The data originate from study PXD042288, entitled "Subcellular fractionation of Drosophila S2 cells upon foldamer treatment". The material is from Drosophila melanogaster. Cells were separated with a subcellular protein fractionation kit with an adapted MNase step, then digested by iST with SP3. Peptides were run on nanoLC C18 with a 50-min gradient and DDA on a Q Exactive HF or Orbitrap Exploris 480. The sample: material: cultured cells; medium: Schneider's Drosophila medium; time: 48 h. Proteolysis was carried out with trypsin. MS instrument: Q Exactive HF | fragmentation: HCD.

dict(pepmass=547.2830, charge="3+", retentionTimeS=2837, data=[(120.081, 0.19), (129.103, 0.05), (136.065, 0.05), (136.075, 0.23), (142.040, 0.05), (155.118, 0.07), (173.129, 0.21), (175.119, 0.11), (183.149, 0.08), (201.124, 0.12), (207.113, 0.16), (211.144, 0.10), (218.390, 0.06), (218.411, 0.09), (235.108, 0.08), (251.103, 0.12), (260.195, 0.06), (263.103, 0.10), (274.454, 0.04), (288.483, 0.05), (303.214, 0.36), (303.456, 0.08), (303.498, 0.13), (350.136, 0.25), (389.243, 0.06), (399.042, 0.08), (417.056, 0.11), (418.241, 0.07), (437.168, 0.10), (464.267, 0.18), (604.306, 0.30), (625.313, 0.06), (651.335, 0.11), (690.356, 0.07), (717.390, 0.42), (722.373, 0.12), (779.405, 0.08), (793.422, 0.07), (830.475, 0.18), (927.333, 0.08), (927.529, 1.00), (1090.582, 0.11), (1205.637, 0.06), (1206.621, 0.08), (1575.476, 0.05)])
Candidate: LSSFDYPIIADDKR (confidence 99%)
Mods: none | Elemental formula: C74H114N18O24 | Share of listed intensity explained: 70% | Bond coverage: 9 of 13 | Stretches of unproven order: L1-S2, S3-D5, A10-D11
Fragment assignments:
- 175.119: y1+ +R
- 303.214: y2+ +K
- 418.241: y3+ +D
- 604.306: y5+ +AD
- 717.390: y6+ +I
- 830.475: y7+ +I
- 927.529: y8+ +P
- 464.267: y8++
- 1090.582: y9+ +Y
- 201.124: b2+ +LS
- 173.129: a2+
- 183.149: internal PI-CO
- 207.113: internal SF-CO
- 211.144: internal PI
- 235.108: internal SF
- 263.103: internal FD
- 350.136: internal SFD
- 437.168: internal SSFD
- 120.081: F immonium
- 136.075: Y immonium